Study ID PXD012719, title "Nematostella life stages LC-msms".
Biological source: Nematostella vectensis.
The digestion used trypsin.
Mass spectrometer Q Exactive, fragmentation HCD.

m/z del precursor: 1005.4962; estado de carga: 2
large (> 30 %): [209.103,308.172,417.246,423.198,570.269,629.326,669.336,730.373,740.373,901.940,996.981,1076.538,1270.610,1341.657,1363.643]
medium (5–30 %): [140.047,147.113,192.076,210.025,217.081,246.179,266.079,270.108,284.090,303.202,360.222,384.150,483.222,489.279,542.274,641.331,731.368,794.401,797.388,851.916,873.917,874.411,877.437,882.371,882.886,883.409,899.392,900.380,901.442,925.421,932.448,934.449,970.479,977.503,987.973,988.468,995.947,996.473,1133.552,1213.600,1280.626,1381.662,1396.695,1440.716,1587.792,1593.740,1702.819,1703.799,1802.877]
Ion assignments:
ion	m/z
y1	147.113
b2	209.103
y2	246.179
PDG internal	270.108
b3	308.172
y3	360.222
PDGN internal	384.150
y4	417.246
b4	423.198
PDGNV internal	483.222
a5	542.274
b5	570.269
y6	629.326
b6	669.336
y7	730.373
b7	740.373
y15++	794.401
b8	797.388
y16++	851.916
y8	877.437
y17++	901.442
y17++ isotope	901.940
b18++	932.448
b9	934.449
y9-NH3	988.468
p-NH3++	996.981
y10	1076.538
b11	1133.552
y11	1213.600
y12	1270.610
b12	1280.626
y13	1341.657
b13-H2O	1363.643
b13	1381.662
y14	1440.716
y15	1587.792
b15	1593.740
y16	1702.819
Best candidate: AHVDFVAGHAQFTPDGNVK - 0.99
Calculated mass: 2008.9755 Da | Precursor error: +1.2 ppm | Matched intensity: 81% | Bonds covered: 15 of 18 | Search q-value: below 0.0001 | Source protein: Glutathione reductase (NEMVEDRAFT_v1g164144, A7RYC0) | Organism: Nematostella vectensis